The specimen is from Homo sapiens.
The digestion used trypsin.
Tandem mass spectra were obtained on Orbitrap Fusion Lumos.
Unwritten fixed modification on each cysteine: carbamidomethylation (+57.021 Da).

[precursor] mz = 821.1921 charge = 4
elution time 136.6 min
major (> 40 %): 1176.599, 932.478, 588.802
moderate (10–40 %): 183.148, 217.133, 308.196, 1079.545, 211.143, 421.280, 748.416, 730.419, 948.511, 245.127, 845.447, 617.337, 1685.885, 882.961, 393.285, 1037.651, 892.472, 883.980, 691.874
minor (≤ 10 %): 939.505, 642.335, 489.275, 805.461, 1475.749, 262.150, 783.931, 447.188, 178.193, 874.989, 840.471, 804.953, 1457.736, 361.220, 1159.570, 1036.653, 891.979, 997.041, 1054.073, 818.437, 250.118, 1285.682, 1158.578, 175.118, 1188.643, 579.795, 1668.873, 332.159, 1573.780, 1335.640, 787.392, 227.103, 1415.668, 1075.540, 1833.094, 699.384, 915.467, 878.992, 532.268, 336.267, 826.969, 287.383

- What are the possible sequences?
  LPPLPSLTSQPHQVLASEPIPFSDLQQVSR [confident]

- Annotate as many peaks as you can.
  y1 175.118 | a2 183.148 | b2 211.143 | internal-EP 227.103 | y2-NH3 245.127 | y2 262.150 | b3 308.196 | internal-PFS 332.159 | y3 361.220 | a4 393.285 | b4 421.280 | internal-PFSD 447.188 | y4 489.275 | y10-H2O++ 579.795 | y10++ 588.802 | y5 617.337 | y6 730.419 | b14++ 748.416 | b15++ 804.953 | b15++ 13C 805.461 | b16++ 840.471 | y7 845.447 | b17-H2O++ 874.989 | y8 932.478 | b18-H2O++ 939.505 | b18++ 948.511 | b19++ 997.041 | y9 1079.545 | y10-H2O 1158.578 | y10-NH3 1159.570 | y10 1176.599

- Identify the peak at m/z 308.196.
  The ion b3 gives the peak at m/z 308.196; it corresponds to the first 3 residues (LPP), charge 1+.

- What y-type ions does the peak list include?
  y1, y2, y3, y4, y5, y6, y7, y8, y9 and y10.